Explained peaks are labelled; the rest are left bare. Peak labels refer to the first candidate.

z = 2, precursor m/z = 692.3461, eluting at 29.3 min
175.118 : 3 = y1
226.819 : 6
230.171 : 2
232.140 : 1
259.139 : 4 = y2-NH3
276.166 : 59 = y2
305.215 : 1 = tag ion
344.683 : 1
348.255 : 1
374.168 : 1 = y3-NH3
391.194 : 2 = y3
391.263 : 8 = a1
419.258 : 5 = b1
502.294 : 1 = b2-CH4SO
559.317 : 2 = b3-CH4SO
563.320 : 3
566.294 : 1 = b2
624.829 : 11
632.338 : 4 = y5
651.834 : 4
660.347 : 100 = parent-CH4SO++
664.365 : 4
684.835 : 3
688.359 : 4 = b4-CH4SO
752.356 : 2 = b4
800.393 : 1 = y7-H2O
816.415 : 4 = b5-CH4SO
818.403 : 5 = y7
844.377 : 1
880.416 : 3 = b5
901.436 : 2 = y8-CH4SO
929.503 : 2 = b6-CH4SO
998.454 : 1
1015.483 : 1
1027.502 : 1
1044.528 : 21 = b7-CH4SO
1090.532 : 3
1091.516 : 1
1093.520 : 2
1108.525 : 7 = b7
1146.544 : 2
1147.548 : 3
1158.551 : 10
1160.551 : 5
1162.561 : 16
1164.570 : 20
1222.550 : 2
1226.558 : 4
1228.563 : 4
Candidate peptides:
#1 (+304.21)-NM(+15.99)GEQIDTR (99%)
Mods: a TMTpro tag on the N-terminus and oxidation on M2
Precursor error: -0.6 ppm
Bonds covered: 7 of 8
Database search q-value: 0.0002
Observed mass: 1382.678 Da

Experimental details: Proteolytic enzyme: trypsin. The measurements were made on Orbitrap Fusion Lumos.